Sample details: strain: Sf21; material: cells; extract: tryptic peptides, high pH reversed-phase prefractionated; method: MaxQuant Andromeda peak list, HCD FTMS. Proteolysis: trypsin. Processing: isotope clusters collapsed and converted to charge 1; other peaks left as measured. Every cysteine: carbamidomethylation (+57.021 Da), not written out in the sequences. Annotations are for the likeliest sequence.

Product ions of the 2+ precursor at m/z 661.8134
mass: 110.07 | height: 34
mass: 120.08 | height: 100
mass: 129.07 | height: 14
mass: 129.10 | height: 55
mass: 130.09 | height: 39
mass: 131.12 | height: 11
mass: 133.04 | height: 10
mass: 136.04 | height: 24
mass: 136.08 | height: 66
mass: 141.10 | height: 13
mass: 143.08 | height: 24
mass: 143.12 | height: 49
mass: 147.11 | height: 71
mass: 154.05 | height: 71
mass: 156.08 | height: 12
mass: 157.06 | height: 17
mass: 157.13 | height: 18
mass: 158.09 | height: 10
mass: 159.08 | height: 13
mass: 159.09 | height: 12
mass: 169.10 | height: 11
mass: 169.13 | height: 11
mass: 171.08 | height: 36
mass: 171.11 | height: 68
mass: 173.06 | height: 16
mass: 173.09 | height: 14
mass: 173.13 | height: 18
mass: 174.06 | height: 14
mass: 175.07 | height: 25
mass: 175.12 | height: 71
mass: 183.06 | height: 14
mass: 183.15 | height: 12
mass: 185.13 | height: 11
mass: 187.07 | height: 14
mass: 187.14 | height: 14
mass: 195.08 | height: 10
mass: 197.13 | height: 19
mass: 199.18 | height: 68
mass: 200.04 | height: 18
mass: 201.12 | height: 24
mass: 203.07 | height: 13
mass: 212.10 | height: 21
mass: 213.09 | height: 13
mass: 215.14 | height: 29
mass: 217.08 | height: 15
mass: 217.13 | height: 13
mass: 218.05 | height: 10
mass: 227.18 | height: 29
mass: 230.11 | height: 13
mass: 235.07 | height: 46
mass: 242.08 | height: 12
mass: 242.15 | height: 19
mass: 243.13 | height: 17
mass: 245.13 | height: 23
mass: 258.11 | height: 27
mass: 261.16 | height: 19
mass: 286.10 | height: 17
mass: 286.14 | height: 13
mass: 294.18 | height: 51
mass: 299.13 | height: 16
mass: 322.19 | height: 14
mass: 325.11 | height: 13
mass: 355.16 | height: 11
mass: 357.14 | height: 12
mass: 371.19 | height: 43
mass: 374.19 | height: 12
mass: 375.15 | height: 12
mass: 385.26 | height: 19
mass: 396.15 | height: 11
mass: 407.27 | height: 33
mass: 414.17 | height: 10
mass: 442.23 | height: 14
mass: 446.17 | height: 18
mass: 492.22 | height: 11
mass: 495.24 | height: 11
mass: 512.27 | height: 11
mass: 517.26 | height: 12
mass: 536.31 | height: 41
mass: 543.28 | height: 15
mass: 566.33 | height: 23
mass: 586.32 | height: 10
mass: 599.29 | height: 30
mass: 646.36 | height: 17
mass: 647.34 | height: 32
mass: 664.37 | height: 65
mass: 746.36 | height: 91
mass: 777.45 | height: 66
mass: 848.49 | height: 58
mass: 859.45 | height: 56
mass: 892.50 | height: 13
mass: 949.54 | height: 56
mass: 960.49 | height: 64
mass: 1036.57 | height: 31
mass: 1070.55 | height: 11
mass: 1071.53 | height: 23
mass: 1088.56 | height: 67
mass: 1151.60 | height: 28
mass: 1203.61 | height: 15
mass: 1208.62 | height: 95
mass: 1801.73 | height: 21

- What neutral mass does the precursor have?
  1321.612 Da = 2 × (m/z − 1.00728).

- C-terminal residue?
  Arginine, written R.

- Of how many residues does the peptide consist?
  A total of 10 residues.

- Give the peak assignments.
  120.08 F immonium | 158.09 y1-NH3 | 159.09 W immonium | 171.08 b2-CH4SO | 175.12 y1 | 235.07 b2 | 299.13 b3-CH4SO | 322.19 y2 | 446.17 b4-H2O | 495.24 y3-NH3 | 512.27 y3 | 599.29 y4 | 746.36 y5 | 859.45 y6 | 960.49 y7 | 1070.55 y8-H2O | 1071.53 y8-NH3 | 1088.56 y8

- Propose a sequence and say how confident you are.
  SM(+15.99)QTIFSW(+3.99)FR (prob. 0.90)

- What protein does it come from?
  Probable Ufm1-specific protease 2 (SFRICE_002349, A0A2H1X1V6, Spodoptera frugiperda), residues 682 to 691; it is shared, with other genes numbering 2.